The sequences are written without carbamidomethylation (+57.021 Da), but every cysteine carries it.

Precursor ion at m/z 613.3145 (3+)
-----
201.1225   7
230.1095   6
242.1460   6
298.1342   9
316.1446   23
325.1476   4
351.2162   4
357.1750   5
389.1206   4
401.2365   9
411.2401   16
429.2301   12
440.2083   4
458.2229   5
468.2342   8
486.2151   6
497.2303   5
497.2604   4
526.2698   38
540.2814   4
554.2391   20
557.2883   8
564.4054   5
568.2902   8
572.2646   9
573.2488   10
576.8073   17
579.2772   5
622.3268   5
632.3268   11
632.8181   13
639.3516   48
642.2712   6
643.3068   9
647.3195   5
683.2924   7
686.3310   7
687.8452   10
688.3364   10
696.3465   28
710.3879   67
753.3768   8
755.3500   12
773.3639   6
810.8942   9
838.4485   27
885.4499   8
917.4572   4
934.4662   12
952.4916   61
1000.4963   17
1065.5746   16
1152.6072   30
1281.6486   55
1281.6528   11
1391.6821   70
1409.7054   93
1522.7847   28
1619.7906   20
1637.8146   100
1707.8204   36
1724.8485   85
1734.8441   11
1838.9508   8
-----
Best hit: LSDLQESINQALDHVR - 0.99
PTMs: none | Elemental formula: C77H128N24O28 | Matched intensity: 74% | Bonds covered: 13 of 15 | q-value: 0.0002 | Protein match: Laminin subunit alpha-4 (Lama4, P97927) | Protein's organism: Mus musculus
Annotation:
-----
201.1225   7 (b2)
230.1095   6 (unknown)
242.1460   6 (unknown)
298.1342   9 (b3-H2O)
316.1446   23 (b3)
325.1476   4 (unknown)
351.2162   4 (unknown)
357.1750   5 (internal DLQ)
389.1206   4 (unknown)
401.2365   9 (a4)
411.2401   16 (y3)
429.2301   12 (b4)
440.2083   4 (unknown)
458.2229   5 (internal LQES)
468.2342   8 (y8-NH3++)
486.2151   6 (internal DLQE)
497.2303   5 (unknown)
497.2604   4 (unknown)
526.2698   38 (y4)
540.2814   4 (unknown)
554.2391   20 (unknown)
557.2883   8 (b5)
564.4054   5 (unknown)
568.2902   8 (y10-NH3++)
572.2646   9 (unknown)
573.2488   10 (unknown)
576.8073   17 (y10++)
579.2772   5 (unknown)
622.3268   5 (y5-NH3)
632.3268   11 (y11-H2O++)
632.8181   13 (y11-NH3++)
639.3516   48 (y5)
642.2712   6 (unknown)
643.3068   9 (unknown)
647.3195   5 (unknown)
683.2924   7 (unknown)
686.3310   7 (b6)
687.8452   10 (unknown)
688.3364   10 (unknown)
696.3465   28 (y12-H2O++)
710.3879   67 (y6)
753.3768   8 (unknown)
755.3500   12 (b7-H2O)
773.3639   6 (b7)
810.8942   9 (y14-NH3++)
838.4485   27 (y7)
885.4499   8 (unknown)
917.4572   4 (unknown)
934.4662   12 (unknown)
952.4916   61 (y8)
1000.4963   17 (b9)
1065.5746   16 (y9)
1152.6072   30 (y10)
1281.6486   55 (unknown)
1281.6528   11 (y11)
1391.6821   70 (unknown)
1409.7054   93 (y12)
1522.7847   28 (y13)
1619.7906   20 (y14-H2O)
1637.8146   100 (y14)
1707.8204   36 (y15-NH3)
1724.8485   85 (y15)
1734.8441   11 (unknown)
1838.9508   8 (unknown)
-----

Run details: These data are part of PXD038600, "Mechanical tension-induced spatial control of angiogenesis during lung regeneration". Sample species: Mus musculus. Conditions of this sample: strain: C57BL/6; material: lung; extract: extracellular matrix. The digest was prepared with trypsin. Acquisition was done on Q Exactive HF.